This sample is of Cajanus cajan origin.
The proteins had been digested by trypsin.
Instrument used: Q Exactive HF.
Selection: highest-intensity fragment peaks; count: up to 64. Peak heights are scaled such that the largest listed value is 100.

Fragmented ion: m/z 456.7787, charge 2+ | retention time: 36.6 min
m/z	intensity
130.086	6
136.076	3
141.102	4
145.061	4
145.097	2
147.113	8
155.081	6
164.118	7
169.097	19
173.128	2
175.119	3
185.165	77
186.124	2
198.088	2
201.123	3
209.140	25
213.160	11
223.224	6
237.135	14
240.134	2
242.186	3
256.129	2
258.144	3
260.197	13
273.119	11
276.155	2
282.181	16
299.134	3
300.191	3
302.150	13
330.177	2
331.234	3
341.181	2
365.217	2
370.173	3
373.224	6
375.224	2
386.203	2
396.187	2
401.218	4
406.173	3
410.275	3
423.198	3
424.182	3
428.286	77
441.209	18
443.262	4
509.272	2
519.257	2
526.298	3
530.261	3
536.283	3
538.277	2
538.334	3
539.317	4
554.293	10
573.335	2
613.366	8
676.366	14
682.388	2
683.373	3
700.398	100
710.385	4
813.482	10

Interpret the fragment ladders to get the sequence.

Precursor at m/z 456.7787 and 2+, hence neutral mass 911.543 Da.

y series from the C-terminal end, starting value H2O + H+ (19.018):
y1 147.113: +128.095 = K
y2 260.197: +113.084 = L/I
y3 331.234: +71.037 = A
y4 428.286: +97.052 = P
y6 613.366: +185.080 = a gap that may be A + N, or G + Q (this step gives no order)
y7 700.398: +87.032 = S
y8 813.482: +113.084 = L/I
Interval from the last y ion to the full peptide (MH+): 99.07 = V

b series, N-terminal residue first, counted from a proton (1.007):
b2 213.160: +212.153 = a gap that may be L/I + V (this step gives no order)
b3 300.191: +87.031 = S

These singly charged ions give only part of the sequence: VLS{185.080}PALK. Mass does not tell L from I, so L stands for either.

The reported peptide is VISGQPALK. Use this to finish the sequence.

GQ accounts for the 185.080 gap (calc. 185.080).
Its calculated mass is 911.544 Da, and the precursor gives 911.543.

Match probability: 99%
Peak assignments: y1-NH3 (130.086); internal PA-CO (141.102); internal SG (145.061); y1 (147.113); internal PA (169.097); internal IS-CO (173.128); a2 (185.165); internal IS (201.123); b2 (213.160); internal ISG-H2O (240.134); y2-H2O (242.186); internal ISG (258.144); y2 (260.197); internal SGQ (273.119); b3-H2O (282.181); b3 (300.191); y3 (331.234); internal SGQP (370.173); internal ISGQ (386.203); y4-H2O (410.275); y4 (428.286); y5-NH3 (539.317); y6 (613.366); y7-H2O (682.388); y7-NH3 (683.373); y7 (700.398); y8 (813.482)